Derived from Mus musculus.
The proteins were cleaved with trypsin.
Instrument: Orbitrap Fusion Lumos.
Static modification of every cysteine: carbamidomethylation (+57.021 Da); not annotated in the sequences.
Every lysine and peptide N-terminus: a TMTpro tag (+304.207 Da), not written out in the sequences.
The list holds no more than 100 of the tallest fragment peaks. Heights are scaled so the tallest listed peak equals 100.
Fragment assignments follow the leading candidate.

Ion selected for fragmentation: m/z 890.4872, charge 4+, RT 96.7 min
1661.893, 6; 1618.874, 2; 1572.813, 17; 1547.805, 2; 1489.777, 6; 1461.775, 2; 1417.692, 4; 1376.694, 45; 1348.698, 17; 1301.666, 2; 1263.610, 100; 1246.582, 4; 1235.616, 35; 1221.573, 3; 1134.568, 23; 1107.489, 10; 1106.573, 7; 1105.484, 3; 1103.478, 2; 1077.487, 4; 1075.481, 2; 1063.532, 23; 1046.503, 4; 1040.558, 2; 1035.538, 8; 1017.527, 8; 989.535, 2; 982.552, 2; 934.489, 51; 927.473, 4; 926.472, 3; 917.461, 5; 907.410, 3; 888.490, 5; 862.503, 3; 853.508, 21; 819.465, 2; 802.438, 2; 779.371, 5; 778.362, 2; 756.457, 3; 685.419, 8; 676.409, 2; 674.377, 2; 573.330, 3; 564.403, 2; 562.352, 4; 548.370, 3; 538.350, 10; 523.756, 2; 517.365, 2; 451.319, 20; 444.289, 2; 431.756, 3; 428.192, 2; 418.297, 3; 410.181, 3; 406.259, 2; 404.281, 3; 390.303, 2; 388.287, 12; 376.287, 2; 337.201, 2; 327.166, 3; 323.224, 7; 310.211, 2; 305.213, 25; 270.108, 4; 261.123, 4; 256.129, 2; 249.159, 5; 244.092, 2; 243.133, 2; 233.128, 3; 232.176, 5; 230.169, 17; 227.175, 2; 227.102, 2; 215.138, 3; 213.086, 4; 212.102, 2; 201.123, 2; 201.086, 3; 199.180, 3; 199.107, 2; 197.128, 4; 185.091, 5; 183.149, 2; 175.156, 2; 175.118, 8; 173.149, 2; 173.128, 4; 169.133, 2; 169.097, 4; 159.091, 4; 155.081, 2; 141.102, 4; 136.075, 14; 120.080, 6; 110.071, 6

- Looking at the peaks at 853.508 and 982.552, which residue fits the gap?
  The residue matching the gap of 129.044 is glutamate (E), residue mass 129.043.

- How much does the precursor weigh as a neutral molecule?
  The calculation (m/z − 1.00728) × 4 returns 3557.920 Da.

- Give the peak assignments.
  451.319 (y1+ +K), 538.350 (y2+ +S), 685.419 (y3+ +F), 756.457 (y4+ +A), 853.508 (y5+ +P), 982.552 (y6+ +E), 819.465 (b4+), 934.489 (b5+ +D), 1063.532 (b6+ +E), 1134.568 (b7+ +A), 1263.610 (b8+ +E), 1376.694 (b9+ +L), 1489.777 (b10+ +L), 573.330 (b2-NH3+), 674.377 (b3-NH3+), 337.201 (b3-H2O++), 802.438 (b4-NH3+), 917.461 (b5-NH3+), 1046.503 (b6-NH3+), 523.756 (b6-NH3++), 1246.582 (b8-NH3+), 1572.813 (b11-H2O+), 1035.538 (a6+), 1106.573 (a7+), 1235.616 (a8+), 1348.698 (a9+), 1461.775 (a10+), 141.102 (int(PA-CO)), 169.097 (int(PA)), 169.133 (int(VP-CO)), 173.128 (int(TV-CO)), 185.091 (int(PD-CO)), 197.128 (int(VP)), 199.107 (int(EP-CO)), 199.180 (int(LL-CO)), 201.086 (int(EA)), 201.123 (int(TV)), 213.086 (int(PD)), 215.138 (int(LT)), 227.102 (int(EP)), 227.175 (int(LL)), 243.133 (int(EL)), 244.092 (int(QD)), 270.108 (int(PDG)), 562.352 (int(KE)), 676.409 (int(GWK)), 888.490 (int(PDGWK)), 1017.527 (int(PDGWKE)), 120.080 (imm(F)), 159.091 (imm(W)), 305.213 (cleaved tag)

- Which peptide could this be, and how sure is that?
  RETQDEAELLTVPDGWKEPAFSK (very high, 99%)